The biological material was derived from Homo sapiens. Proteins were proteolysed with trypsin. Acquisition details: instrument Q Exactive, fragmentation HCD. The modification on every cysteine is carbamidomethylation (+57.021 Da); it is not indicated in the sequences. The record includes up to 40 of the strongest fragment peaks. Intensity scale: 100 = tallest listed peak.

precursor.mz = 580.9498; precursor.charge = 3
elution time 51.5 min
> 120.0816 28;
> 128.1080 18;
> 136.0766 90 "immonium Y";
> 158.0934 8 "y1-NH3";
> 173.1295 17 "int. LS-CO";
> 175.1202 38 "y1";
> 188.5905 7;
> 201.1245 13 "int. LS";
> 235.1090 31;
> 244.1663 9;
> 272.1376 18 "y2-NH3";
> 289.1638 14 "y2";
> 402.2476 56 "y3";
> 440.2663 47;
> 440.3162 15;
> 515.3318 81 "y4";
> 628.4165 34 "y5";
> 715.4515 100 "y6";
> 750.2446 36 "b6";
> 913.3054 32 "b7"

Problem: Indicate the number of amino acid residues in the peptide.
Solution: 14 residues in total.

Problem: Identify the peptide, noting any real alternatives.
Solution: M[+15.9949]PCTEDYLSLILNR
Probability correct: 99%

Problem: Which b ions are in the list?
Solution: b6 and b7.

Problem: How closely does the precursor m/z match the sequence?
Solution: Using the theoretical m/z of 580.9480, one obtains an error of +3.1 ppm.

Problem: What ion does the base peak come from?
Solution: What appears at m/z 715.4515 is y6, namely the last 6 residues (SLILNR), charge 1+.

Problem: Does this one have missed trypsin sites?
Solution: Missed sites: 0.